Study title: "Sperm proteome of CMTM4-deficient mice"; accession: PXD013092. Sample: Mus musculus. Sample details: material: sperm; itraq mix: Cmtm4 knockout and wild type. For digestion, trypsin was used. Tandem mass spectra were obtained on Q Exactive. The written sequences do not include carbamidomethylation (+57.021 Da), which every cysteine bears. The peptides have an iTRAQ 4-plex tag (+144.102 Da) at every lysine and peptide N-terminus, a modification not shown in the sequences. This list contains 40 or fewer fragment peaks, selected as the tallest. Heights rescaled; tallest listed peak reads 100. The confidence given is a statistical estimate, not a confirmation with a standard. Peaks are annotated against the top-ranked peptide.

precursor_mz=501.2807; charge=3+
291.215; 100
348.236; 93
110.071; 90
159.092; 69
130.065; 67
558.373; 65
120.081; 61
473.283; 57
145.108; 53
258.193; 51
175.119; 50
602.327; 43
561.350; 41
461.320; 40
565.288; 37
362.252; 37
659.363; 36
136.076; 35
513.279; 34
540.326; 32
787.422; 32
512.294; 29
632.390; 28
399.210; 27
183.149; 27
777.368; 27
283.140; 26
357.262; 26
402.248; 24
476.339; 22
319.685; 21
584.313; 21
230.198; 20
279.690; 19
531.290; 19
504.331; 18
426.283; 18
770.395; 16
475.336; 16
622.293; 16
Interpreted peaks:
175.12	y1
399.21	y3
512.29	y4
659.36	y5
787.42	y6
531.29	b4
602.33	b5
770.40	y6-NH3
513.28	b4-H2O
584.31	b5-H2O
402.25	a3
110.07	imm. H
120.08	imm. F
145.11	tag ion
ID: DIGTAIQFLHSR (0.98)
Modified residues: only the fixed ones
Molecular formula: C64[13C]3H108N19[15N]O19
Explained intensity: 35%
Cleavages seen: 7 of 11